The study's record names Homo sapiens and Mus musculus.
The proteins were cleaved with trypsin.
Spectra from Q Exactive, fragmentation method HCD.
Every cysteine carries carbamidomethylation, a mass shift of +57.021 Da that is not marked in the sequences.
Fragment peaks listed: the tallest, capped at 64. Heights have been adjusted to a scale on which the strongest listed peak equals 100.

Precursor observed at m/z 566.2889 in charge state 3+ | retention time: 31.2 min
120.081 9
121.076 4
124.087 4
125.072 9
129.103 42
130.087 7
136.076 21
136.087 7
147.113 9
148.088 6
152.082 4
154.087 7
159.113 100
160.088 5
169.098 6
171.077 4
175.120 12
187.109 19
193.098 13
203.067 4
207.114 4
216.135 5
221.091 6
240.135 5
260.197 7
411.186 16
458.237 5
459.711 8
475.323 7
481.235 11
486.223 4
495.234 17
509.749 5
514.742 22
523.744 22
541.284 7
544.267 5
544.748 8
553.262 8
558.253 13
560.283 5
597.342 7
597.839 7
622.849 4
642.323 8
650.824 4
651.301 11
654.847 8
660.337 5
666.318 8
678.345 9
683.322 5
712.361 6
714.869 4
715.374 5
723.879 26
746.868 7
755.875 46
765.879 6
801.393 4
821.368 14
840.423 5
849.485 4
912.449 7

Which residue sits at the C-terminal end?
Lysine, written K.

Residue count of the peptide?
It has 15 residues.

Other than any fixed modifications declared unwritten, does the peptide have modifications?
Yes. To report: oxidation on M10.

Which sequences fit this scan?
SVSDDSEKNM[Oxidation]ISKLK
Confidence: 99%

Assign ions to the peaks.
129.103 (y1-H2O) | 130.087 (y1-NH3) | 147.113 (y1) | 159.113 (a2) | 169.098 (b2-H2O) | 187.109 (b2) | 260.197 (y2) | 475.323 (y4) | 560.283 (parent-H2O+++) | 622.849 (y11-CH4SO++) | 654.847 (y11++) | 712.361 (y12++) | 723.879 (y13-CH4SO++) | 746.868 (y13-H2O++) | 755.875 (y13++) | 849.485 (y7)

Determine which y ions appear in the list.
y1, y2, y4, y7, y11, y12 and y13.